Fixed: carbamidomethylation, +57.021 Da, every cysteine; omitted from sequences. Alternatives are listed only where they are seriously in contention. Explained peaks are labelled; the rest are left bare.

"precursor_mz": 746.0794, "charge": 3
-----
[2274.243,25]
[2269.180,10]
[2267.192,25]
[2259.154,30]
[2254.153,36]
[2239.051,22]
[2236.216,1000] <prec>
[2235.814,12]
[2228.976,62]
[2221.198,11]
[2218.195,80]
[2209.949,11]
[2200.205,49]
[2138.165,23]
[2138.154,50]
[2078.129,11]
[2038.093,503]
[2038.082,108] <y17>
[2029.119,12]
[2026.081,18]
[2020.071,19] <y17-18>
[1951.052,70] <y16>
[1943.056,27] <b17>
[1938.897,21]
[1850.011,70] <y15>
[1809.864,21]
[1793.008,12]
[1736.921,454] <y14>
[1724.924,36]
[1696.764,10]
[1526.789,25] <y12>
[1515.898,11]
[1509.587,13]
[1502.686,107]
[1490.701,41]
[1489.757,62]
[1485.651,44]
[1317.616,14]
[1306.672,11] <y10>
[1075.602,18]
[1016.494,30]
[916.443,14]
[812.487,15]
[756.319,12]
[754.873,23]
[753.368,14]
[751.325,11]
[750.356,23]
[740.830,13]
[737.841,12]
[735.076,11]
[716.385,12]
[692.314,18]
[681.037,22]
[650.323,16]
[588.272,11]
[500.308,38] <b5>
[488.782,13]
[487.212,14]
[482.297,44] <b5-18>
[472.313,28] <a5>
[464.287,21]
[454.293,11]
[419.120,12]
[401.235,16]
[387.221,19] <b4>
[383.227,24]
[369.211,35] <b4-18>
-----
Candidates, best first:
1. VVSTLPIT[-18.0106]HQDWLRGKEFK (prob. 15%)
2. VVSTLPITHQD[-18.0106]WLRGKEFK (prob. 10%)
3. VVSTLPITHQDWLRGKE[-18.0106]FK (prob. 10%)
4. another sequence or form (prob. 65%)
Same sequence; the site is what is uncertain.
Observed mass: 2235.216 Da

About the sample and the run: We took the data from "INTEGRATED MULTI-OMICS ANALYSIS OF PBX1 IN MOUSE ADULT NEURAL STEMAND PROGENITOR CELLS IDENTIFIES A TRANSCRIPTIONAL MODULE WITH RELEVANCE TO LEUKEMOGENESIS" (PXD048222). Species of origin: Mus musculus. The protease used was trypsin. Mass spectrometer: timsTOF Pro 2. Charge deconvolution was applied to those fragments whose charge was readable.